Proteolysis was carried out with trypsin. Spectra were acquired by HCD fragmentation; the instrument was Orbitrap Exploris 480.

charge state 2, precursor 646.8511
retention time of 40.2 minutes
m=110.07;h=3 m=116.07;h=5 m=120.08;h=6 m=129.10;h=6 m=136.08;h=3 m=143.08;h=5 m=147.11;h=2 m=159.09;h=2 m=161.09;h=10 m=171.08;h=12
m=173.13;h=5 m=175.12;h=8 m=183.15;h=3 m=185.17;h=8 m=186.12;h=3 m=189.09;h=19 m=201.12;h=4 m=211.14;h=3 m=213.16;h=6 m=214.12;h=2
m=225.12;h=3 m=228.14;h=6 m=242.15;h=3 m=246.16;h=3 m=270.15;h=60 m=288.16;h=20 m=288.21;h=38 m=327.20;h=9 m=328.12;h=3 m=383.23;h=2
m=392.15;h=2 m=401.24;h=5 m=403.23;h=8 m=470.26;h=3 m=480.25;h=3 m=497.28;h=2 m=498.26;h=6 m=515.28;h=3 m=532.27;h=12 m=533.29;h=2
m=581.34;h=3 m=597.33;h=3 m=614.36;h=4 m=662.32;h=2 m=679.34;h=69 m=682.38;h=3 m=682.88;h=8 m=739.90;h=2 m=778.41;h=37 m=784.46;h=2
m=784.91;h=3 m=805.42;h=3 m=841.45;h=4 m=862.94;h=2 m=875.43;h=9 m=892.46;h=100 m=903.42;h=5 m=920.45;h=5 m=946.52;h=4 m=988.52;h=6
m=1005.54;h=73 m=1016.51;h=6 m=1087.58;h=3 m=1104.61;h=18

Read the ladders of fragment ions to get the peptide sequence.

The 2+ precursor at m/z 646.8511 corresponds to a neutral mass of 1291.688 Da.

y series from the C-terminal end, starting value H2O + H+ (19.018):
y1 175.12: +156.10 = R
y2 288.21: +113.09 = L/I
y3 403.23: +115.02 = D
y4 532.27: +129.04 = E
y5 679.34: +147.07 = F
y6 778.41: +99.07 = V
y7 892.46: +114.05 = N
y8 1005.54: +113.08 = L/I
y9 1104.61: +99.07 = V
Intact peptide (MH+) less the final y ion: 188.08 = possibly S + T

The b ladder begins at 1.007 (a proton) and is read from the N-terminus:
b2 189.09: +188.08 = possibly S + T
b3 288.16: +99.07 = V
b4 401.24: +113.08 = L/I
b5 515.28: +114.04 = N
b6 614.36: +99.08 = V

Partial sequence: <gap 188.08>VLNVFEDLR. Read L as L or I.

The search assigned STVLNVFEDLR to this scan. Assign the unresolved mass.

188.08: ST, 188.080 by calculation
Calculated mass 1291.677 Da; observed 1291.688 Da.

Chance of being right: 0.99
Fragment ions: 120.08 -> imm F, 161.09 -> a2, 171.08 -> b2-H2O, 173.13 -> internal-TV-CO, 175.12 -> y1, 185.17 -> internal-VL-CO, 186.12 -> internal-NV-CO, 189.09 -> b2, 201.12 -> internal-TV, 213.16 -> internal-VL, 214.12 -> internal-NV, 228.14 -> internal-LN, 270.15 -> b3-H2O, 288.16 -> b3, 288.21 -> y2, 327.20 -> internal-VLN, 383.23 -> b4-H2O, 401.24 -> b4, 403.23 -> y3, 497.28 -> b5-H2O, 498.26 -> b5-NH3, 515.28 -> b5, 532.27 -> y4, 597.33 -> b6-NH3, 614.36 -> b6, 662.32 -> y5-NH3, 679.34 -> y5, 778.41 -> y6, 875.43 -> y7-NH3, 892.46 -> y7, 988.52 -> y8-NH3, 1005.54 -> y8, 1087.58 -> y9-NH3, 1104.61 -> y9